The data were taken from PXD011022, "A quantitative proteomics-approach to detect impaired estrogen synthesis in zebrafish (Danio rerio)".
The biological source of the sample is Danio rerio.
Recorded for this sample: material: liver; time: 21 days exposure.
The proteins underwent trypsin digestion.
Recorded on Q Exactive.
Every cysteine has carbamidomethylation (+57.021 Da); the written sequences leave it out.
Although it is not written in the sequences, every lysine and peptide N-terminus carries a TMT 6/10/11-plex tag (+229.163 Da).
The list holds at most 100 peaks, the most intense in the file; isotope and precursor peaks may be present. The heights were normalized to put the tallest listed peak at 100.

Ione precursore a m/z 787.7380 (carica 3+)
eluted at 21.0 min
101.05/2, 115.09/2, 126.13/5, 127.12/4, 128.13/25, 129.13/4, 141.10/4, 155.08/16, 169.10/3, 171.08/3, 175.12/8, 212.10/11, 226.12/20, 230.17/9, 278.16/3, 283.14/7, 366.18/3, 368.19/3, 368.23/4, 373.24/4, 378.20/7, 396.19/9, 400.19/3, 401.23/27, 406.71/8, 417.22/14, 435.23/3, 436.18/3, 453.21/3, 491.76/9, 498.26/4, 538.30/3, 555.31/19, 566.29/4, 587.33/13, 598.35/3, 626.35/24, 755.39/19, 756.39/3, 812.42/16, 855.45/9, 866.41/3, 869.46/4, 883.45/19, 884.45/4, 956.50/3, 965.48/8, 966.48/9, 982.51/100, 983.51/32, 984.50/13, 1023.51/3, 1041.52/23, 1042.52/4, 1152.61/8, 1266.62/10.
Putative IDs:
  GNPGAEGATGPAGIP[Oxidation]GPQGIGGQR 0.90
PTMs: oxidation on P15; Elemental formula: C96[13C]4H162N31[15N]O34; Monoisotopic mass: 2360.2036 Da; Share of listed intensity explained: 89%; Bond coverage: 14 of 23; From protein: Chihuahua (col1a1a, Q6U1J5); Residues: 919-942; Taxon: Danio rerio; Residues whose order the peaks leave open: G1-N2, P3-G4, G7-A8, P11-A12, G16-Q18, G19-I20, G21-Q23
Identified fragments:
m/z 126.13: reporter ion
m/z 127.12: reporter ion
m/z 128.13: reporter ion
m/z 129.13: reporter ion
m/z 141.10: internal PA-28
m/z 155.08: internal PG
m/z 169.10: internal PA
m/z 171.08: internal P[Oxidation]G
m/z 175.12: y1
m/z 212.10: internal NP
m/z 226.12: internal PQ
m/z 230.17: intact tag
m/z 283.14: internal GPQ
m/z 373.24: a2
m/z 396.19: internal P[Oxidation]GPQ
m/z 400.19: y4-17
m/z 401.23: b2
m/z 417.22: y4
m/z 435.23: y9^2
m/z 453.21: internal P[Oxidation]GPQG
m/z 491.76: y10^2
m/z 555.31: b4
m/z 566.29: internal P[Oxidation]GPQGI
m/z 587.33: y6
m/z 598.35: a5
m/z 626.35: b5
m/z 755.39: b6
m/z 756.39: b6 iso1
m/z 855.45: a8
m/z 869.46: y9
m/z 883.45: b8
m/z 884.45: b8 iso1
m/z 956.50: a9
m/z 965.48: y10-17
m/z 966.48: b9-18
m/z 982.51: y10
m/z 983.51: y10 iso1
m/z 984.50: b9
m/z 1023.51: b10-18
m/z 1041.52: b10
m/z 1042.52: b10 iso1
m/z 1152.61: y12
m/z 1266.62: b13